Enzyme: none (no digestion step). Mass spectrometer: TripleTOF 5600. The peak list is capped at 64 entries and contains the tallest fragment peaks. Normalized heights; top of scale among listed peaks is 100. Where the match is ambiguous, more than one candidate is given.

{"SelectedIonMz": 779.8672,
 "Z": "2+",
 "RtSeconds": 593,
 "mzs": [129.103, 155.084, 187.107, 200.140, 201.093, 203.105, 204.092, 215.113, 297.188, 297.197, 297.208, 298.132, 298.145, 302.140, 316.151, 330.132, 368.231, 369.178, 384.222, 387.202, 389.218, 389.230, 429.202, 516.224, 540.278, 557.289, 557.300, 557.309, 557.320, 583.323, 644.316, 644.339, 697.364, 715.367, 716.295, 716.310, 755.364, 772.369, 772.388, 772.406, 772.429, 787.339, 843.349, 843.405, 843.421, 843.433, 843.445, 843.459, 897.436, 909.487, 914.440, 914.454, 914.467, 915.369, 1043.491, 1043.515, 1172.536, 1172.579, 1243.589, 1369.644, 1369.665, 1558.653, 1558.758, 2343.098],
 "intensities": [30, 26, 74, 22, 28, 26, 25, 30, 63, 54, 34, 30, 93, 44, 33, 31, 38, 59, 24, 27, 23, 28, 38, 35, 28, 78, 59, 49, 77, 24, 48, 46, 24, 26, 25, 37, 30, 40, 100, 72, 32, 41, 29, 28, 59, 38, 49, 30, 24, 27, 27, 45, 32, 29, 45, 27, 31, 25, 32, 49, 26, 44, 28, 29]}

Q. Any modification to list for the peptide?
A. No.

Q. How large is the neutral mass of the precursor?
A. That works out to 1557.720 Da: (m/z − 1.00728) × 2.

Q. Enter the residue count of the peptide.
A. Its length is 17 residues.

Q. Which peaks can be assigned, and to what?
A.
389.22,y4
557.30,y6
644.34,y7
715.37,y8
772.39,y9
843.43,y10
914.47,y11
1043.52,y12
1172.54,y13
1243.59,y14
316.15,b3
387.20,b4
516.22,b5
716.31,b7
787.34,b8
915.37,b10
1369.67,b15
540.28,y6-NH3
697.36,y8-H2O
755.36,y9-NH3
897.44,y11-NH3
298.15,b3-H2O
369.18,b4-H2O
187.11,a2
297.19,PAK internal
330.13,AEE internal
368.23,PAKA internal
384.22,SPAK internal

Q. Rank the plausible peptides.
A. DVTAEEAAGASPAKANG
Match confidence: almost certain

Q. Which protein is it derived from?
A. MARCKS-related protein (MARCKSL1, P49006), residues 12 to 28.